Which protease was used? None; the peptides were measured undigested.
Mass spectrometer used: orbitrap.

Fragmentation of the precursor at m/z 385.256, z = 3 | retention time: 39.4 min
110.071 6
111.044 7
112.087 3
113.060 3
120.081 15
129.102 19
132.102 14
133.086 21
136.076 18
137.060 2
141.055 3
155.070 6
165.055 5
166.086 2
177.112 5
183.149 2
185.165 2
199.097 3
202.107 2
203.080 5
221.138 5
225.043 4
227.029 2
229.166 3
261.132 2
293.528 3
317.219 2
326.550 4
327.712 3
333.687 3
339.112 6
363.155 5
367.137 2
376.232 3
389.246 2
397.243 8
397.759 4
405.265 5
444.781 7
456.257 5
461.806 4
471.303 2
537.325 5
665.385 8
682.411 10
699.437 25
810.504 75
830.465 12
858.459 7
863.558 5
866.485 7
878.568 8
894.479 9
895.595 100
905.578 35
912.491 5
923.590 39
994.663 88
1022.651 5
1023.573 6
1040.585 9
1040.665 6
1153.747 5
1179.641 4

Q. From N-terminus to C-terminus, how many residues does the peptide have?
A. 9 residues.

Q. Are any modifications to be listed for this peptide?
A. No reportable modification.

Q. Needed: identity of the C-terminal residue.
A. Leucine or isoleucine (L/I).

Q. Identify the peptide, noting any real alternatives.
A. RQRIQKLVL
Reliability: confident
Not ruled out: none found

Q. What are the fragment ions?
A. 132.102 [y1] | 221.138 [b3(2+)] | 682.411 [b5] | 810.504 [b6] | 923.590 [b7] | 1022.651 [b8] | 537.325 [b4-NH3] | 665.385 [b5-NH3] | 397.243 [b6-NH3(2+)] | 905.578 [b7-H2O] | 895.595 [a7] | 994.663 [a8] | 1153.747 [p] | 112.087 [imm(R-NH3)]

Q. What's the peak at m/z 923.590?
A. The peak at m/z 923.590 is b7: the first 7 residues (RQRIQKL), charge 1+.

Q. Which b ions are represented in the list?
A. b3, b5, b6, b7 and b8.